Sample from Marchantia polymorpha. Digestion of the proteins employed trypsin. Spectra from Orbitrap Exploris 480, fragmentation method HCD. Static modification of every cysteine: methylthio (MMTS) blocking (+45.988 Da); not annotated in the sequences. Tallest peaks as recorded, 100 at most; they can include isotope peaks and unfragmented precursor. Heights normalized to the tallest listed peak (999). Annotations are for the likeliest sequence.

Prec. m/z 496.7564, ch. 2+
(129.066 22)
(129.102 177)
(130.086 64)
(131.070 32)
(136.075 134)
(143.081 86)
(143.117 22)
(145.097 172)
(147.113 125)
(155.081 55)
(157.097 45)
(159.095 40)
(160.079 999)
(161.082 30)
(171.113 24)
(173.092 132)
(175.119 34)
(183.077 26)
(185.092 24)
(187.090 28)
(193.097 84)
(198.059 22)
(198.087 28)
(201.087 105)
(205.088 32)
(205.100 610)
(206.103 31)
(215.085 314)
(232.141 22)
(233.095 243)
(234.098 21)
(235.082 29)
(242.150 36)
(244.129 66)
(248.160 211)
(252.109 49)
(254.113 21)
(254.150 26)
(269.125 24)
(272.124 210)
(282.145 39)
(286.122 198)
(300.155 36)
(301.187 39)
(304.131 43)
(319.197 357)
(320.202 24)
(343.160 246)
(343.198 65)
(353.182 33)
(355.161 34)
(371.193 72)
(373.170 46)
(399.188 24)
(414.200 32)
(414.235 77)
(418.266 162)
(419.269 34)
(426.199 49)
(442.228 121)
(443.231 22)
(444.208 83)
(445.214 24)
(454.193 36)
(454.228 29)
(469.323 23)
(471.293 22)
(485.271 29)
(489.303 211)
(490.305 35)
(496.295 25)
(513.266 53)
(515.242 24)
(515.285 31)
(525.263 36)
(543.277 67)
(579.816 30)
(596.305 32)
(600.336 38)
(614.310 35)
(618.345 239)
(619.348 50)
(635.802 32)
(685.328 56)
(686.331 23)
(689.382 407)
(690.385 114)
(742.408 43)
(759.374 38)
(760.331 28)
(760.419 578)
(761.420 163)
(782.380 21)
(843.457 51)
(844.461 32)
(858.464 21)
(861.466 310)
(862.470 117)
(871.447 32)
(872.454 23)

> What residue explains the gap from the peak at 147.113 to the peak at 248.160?
They sit 101.047 apart, and that matches threonine (T) (residue mass 101.048).

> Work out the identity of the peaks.
129.102 y1-H2O | 130.086 y1-NH3 | 143.081 int(AA) | 143.117 int(AV-CO) | 145.097 int(TA-CO) | 147.113 y1 | 155.081 int(TA-H2O) | 171.113 int(AV) | 173.092 int(TA) | 183.077 int(AE-H2O) | 201.087 int(AE) | 205.100 a2 | 206.103 a2 isotope | 215.085 b2-H2O | 233.095 b2 | 234.098 b2 isotope | 242.150 int(AVA) | 244.129 int(TAA) | 248.160 y2 | 254.113 int(AAE-H2O) | 272.124 int(AAE) | 282.145 int(EAV-H2O) | 286.122 b3-H2O | 300.155 int(EAV) | 301.187 y3-H2O | 304.131 b3 | 319.197 y3 | 320.202 y3 isotope | 343.160 int(AAEA) | 343.198 int(AVAT) | 371.193 int(AEAV) | 373.170 int(TAAE) | 418.266 y4 | 419.269 y4 isotope | 471.293 y5-H2O | 489.303 y5 | 490.305 y5 isotope | 600.336 y6-H2O | 618.345 y6 | 619.348 y6 isotope | 689.382 y7 | 690.385 y7 isotope | 742.408 y8-H2O | 760.419 y8 | 761.420 y8 isotope | 843.457 y9-H2O | 844.461 y9-H2O isotope | 861.466 y9 | 862.470 y9 isotope

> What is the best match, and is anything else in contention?
MTAAEAVATK
How sure: confident, 99%